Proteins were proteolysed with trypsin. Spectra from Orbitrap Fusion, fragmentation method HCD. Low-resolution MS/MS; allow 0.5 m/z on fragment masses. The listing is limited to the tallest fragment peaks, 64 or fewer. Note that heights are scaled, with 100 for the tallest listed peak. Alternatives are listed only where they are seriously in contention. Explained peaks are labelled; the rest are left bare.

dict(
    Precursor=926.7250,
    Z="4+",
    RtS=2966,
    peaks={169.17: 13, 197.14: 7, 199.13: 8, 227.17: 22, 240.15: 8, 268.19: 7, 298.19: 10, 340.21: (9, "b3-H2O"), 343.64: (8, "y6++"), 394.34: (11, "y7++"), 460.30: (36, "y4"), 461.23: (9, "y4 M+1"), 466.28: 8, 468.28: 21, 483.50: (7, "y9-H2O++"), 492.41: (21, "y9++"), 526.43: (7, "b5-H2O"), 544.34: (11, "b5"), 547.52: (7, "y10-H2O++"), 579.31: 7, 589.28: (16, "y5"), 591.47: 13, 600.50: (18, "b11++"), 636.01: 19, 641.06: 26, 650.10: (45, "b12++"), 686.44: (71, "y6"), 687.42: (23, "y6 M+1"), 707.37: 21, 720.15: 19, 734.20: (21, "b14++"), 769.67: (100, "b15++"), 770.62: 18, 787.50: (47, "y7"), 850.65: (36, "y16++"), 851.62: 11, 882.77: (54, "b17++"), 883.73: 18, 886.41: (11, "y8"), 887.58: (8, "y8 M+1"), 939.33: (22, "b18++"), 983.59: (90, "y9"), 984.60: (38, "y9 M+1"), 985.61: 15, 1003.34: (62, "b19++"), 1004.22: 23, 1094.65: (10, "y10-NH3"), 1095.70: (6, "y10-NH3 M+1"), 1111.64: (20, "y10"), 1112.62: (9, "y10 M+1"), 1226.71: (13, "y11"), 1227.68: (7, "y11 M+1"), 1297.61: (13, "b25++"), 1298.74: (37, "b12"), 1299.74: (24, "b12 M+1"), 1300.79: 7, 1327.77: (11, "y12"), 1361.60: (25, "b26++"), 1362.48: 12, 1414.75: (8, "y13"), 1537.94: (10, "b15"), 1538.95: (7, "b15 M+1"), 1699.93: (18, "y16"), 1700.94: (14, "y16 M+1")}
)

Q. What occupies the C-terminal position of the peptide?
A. Arginine, i.e. R.

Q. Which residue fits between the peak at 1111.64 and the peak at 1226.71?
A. Peak-to-peak difference 115.07; matches aspartate (D), residue mass 115.03.

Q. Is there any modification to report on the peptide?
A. No, none.

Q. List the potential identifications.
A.
* NRSSVKTPETVVPAAPELQPSTSTDQPVTPEPTSR | secure

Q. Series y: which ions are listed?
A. y4, y5, y6, y7, y8, y9, y10, y11, y12, y13 and y16.

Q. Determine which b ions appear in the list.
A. b5, b11, b12, b14, b15, b17, b18, b19, b25 and b26.